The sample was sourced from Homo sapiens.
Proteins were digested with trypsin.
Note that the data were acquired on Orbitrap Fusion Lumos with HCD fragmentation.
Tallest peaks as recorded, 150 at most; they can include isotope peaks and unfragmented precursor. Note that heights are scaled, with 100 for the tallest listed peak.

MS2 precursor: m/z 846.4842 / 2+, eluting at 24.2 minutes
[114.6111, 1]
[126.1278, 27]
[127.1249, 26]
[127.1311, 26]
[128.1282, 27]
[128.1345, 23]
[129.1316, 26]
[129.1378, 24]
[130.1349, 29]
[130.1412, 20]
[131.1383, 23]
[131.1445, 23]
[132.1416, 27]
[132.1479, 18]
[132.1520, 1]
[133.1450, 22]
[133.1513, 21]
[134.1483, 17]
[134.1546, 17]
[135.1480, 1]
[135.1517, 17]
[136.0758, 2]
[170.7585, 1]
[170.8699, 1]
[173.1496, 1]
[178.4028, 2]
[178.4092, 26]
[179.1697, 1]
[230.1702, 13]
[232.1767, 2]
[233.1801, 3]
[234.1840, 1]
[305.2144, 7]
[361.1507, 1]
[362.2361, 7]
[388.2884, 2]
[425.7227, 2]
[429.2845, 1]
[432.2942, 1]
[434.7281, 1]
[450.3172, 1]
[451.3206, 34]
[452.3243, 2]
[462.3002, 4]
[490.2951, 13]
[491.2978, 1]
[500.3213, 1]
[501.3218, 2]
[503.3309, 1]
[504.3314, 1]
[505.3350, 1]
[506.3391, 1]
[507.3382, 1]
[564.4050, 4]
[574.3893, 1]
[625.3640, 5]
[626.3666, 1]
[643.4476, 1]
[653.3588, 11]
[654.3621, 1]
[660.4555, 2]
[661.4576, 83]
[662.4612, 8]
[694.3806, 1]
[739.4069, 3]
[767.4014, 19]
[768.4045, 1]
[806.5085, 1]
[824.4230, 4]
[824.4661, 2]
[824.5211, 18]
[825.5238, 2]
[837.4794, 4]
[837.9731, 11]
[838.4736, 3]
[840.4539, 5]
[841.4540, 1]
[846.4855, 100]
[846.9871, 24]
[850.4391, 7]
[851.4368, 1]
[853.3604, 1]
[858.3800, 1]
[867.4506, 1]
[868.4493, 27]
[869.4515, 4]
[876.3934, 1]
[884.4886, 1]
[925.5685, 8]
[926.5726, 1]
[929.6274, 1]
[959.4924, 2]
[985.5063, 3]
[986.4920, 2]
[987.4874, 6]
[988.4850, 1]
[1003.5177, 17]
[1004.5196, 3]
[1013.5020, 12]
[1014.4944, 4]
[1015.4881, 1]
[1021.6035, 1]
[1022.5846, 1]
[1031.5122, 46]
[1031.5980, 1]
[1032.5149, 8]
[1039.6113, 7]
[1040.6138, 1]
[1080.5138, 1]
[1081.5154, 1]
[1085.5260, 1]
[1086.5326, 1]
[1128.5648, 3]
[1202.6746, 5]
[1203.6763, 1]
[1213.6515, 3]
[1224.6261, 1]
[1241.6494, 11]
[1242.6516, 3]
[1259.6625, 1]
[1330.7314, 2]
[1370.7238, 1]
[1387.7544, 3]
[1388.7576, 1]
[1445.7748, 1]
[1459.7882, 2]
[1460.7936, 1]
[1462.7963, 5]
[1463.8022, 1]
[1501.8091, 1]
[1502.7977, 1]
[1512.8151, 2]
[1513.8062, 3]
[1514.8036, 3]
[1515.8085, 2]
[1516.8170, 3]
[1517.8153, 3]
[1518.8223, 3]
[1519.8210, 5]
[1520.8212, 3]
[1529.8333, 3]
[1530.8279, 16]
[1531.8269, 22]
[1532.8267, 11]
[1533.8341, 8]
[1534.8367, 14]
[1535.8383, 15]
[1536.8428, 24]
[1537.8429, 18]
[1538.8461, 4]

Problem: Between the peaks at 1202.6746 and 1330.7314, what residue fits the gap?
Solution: A gap of 128.0568 fits glutamine (Q), residue mass 128.0586.

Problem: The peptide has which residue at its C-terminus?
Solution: K (lysine).

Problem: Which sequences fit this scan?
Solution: [+304.2071]-GQYNTYPIK[+304.2071] (prob. 99%)

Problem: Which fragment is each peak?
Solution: reporter (126.1278), reporter (127.1249), reporter (127.1311), reporter (128.1282), reporter (128.1345), reporter (129.1316), reporter (129.1378), reporter (130.1349), reporter (130.1412), reporter (131.1383), reporter (131.1445), reporter (132.1416), reporter (132.1479), reporter (132.1520), reporter (133.1450), reporter (133.1513), reporter (134.1483), reporter (134.1546), reporter (135.1480), reporter (135.1517), imm. Y (136.0758), tag ion (305.2144), b1 (362.2361), y1 (451.3206), y1 M+1 (452.3243), a2 (462.3002), b2 (490.2951), b2 M+1 (491.2978), y2 (564.4050), a3 (625.3640), a3 M+1 (626.3666), y3-H2O (643.4476), b3 (653.3588), b3 M+1 (654.3621), y3 (661.4576), y3 M+1 (662.4612), a4 (739.4069), b4 (767.4014), b4 M+1 (768.4045), y4-H2O (806.5085), y4 (824.5211), y4 M+1 (825.5238), precursor-H2O 2+ (837.4794), precursor-NH3 2+ (837.9731), precursor-NH3 2+ M+1 (838.4736), a5 (840.4539), a5 M+1 (841.4540), precursor 2+ (846.4855), precursor 2+ M+1 (846.9871), b5-H2O (850.4391), b5-H2O M+1 (851.4368), b5 (868.4493), b5 M+1 (869.4515), y5 (925.5685), y5 M+1 (926.5726), a6 (1003.5177), a6 M+1 (1004.5196), b6-H2O (1013.5020), y6-H2O (1021.6035), y6-NH3 (1022.5846), b6 (1031.5122), b6 M+1 (1032.5149), y6 (1039.6113), y6 M+1 (1040.6138), b7 (1128.5648), y7 (1202.6746), y7 M+1 (1203.6763), a8 (1213.6515), b8-NH3 (1224.6261), b8 (1241.6494), b8 M+1 (1242.6516), y8 (1330.7314)

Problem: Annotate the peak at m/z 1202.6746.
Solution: m/z 1202.6746: y7, the last 7 residues (YNTYPIK), charge 1+.

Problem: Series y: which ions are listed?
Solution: y1, y2, y3, y4, y5, y6, y7 and y8.

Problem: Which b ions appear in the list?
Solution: b1, b2, b3, b4, b5, b6, b7 and b8.

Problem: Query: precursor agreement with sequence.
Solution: The theoretical m/z is 846.4843, which gives an error of -0.1 ppm.